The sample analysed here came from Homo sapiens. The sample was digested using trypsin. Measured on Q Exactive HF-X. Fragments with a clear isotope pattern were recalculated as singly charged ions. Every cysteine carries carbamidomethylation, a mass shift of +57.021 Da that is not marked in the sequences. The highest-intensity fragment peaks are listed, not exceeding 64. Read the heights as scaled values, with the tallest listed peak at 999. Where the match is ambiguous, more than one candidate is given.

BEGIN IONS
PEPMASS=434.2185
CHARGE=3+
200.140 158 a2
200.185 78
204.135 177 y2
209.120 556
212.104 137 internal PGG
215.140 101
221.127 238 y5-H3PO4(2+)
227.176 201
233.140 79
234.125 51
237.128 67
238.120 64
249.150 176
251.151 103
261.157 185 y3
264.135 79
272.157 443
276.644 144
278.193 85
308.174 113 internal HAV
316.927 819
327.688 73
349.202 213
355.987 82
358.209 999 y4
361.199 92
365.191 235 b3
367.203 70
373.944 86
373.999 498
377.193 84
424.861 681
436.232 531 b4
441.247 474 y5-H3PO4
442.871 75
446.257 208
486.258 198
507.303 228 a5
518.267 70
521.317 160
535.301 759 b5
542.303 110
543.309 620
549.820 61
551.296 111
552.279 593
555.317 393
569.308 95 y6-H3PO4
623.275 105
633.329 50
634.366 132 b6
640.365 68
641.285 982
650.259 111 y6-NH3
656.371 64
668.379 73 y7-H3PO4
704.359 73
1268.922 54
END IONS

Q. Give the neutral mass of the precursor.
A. Applying (m/z − 1.00728) × 3 yields 1299.634 Da.

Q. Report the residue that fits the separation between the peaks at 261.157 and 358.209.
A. Delta = 97.052; match: proline (P) (residue mass 97.053).

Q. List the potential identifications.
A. NLHAVVQT[+79.9663]PGGK
Match probability: 0.99
Not ruled out: none

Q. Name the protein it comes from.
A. Centrosomal protein of 135 kDa (CEP135, Q66GS9), residues 149 to 160.

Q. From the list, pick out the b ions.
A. b3, b4, b5 and b6.

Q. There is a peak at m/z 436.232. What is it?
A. The annotation at m/z 436.232 is b4, which stands for the first 4 residues (NLHA), charge 1+.

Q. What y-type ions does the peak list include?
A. y2, y3 and y4.